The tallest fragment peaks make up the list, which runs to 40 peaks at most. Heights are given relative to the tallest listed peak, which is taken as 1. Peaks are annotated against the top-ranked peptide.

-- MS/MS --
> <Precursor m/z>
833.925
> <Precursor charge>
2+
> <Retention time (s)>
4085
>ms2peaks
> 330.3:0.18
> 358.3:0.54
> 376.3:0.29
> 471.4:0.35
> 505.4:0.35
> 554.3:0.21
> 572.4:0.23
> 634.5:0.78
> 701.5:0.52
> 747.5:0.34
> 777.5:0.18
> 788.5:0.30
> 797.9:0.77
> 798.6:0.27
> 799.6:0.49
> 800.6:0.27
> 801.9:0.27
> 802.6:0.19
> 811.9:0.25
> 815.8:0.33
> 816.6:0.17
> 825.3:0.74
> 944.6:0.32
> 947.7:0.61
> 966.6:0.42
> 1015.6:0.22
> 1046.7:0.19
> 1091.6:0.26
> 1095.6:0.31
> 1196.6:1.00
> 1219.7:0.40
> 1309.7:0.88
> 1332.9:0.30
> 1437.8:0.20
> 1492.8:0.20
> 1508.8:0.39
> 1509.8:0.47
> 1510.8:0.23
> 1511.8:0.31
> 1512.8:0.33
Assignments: [(1196.6, "y9+"), (1309.7, "y10+"), (825.3, "parent-H2O++"), (358.3, "b1+"), (701.5, "b4+"), (966.6, "y7+"), (1219.7, "b8+"), (471.4, "b2+"), (944.6, "b6+"), (1095.6, "y8+"), (1332.9, "b9+"), (1091.6, "b7+"), (572.4, "b3+"), (554.3, "b3-H2O+"), (1492.8, "b10+"), (802.6, "a5+"), (330.3, "a1+")]
Sequence: (+229.16)-QITEENFQLC(+57.02)R
Estimated confidence: 99%
Close rivals: nothing close
Mods: a TMT 6/10/11-plex tag on the N-terminus and carbamidomethylation on C10
Elemental formula: C68[13C]4H116N19[15N]O23S
Calculated monoisotopic mass: 1665.8347 Da
Cleavages seen: 9 of 10
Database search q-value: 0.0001
From protein: Sacsin (SACS, Q9NZJ4)
Protein positions: 2415-2425
Observed mass: 1665.835 Da
Stretches of unproven order: E5-N6

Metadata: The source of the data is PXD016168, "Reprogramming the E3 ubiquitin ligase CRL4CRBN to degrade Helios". Biological source: Homo sapiens. Protein cleavage by trypsin. For these measurements the instrument was Orbitrap Fusion Lumos and fragmentation was done by CID. Fragments were measured at unit resolution, so match them within 0.5 m/z.